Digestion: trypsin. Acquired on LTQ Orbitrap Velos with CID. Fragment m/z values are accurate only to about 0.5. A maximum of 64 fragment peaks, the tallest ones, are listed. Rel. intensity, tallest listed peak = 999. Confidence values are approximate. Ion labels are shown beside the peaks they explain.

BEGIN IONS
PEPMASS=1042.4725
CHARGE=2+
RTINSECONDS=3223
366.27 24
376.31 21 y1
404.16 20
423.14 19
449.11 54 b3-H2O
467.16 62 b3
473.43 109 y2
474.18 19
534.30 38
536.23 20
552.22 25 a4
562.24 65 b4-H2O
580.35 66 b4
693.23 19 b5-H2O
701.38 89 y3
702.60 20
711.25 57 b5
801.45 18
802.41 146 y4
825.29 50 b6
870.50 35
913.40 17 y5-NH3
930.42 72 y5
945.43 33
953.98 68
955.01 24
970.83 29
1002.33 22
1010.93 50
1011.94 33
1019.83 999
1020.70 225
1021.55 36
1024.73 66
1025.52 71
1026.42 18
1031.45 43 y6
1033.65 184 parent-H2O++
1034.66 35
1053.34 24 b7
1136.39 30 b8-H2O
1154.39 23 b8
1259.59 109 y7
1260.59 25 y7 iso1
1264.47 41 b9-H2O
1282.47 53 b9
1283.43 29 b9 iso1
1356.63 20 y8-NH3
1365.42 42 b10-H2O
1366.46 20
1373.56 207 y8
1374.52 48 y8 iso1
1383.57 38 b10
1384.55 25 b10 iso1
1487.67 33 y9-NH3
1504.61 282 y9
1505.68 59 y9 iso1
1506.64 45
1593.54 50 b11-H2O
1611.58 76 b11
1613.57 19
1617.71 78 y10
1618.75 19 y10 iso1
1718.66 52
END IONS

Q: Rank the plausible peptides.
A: C[Nethylmaleimide]HTIMNC[Nethylmaleimide]TQTC[Nethylmaleimide]PK[TMT6plex] 99%

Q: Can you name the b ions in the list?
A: b3, b4, b5, b6, b7, b8, b9, b10 and b11.

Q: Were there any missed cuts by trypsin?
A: None were missed.